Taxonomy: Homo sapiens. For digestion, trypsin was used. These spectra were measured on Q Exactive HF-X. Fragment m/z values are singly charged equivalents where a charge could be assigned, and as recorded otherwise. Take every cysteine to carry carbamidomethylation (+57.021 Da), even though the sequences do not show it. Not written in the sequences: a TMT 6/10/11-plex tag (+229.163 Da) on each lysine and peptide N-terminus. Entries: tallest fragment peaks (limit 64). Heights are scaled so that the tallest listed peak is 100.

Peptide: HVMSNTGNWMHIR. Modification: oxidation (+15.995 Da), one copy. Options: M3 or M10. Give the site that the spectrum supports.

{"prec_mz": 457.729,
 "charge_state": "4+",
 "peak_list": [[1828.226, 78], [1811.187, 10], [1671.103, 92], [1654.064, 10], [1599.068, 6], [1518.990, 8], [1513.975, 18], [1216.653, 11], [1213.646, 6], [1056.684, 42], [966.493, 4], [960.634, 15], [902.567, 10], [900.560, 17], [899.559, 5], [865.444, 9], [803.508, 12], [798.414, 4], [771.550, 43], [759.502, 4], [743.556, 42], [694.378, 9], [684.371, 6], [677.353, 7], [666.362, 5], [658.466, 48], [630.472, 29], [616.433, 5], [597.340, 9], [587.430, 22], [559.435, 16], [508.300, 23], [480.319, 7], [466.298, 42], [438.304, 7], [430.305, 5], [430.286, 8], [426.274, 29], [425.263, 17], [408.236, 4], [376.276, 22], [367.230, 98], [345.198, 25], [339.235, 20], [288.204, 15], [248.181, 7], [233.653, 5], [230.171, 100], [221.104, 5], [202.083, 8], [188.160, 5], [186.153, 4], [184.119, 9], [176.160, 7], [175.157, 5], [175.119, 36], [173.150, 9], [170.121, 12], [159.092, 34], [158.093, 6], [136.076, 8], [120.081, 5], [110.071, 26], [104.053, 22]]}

The signal assigned to b3+ at 597.340, b4+ at 684.371 and b5+ at 798.414 is compatible with M10 and not with M3. It sits on M10: HVMSNTGNWM[+15.9949]HIR.

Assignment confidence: 99%
Fragment ions: immonium M (104.053), immonium H (110.071), y1-NH3+ (158.093), immonium W (159.092), y1+ (175.119), b1++ (184.119), tag ion (230.171), b2++ (233.653), y2+ (288.204), a1+ (339.235), b1+ (367.230), y3-NH3+ (408.236), y3+ (425.263), a2+ (438.304), b2+ (466.298), y4-CH4SO+ (508.300), b3+ (597.340), b4-H2O+ (666.362), b4+ (684.371), y5-CH4SO+ (694.378), b5+ (798.414), y7-CH4SO+ (865.444), y8-CH4SO+ (966.493)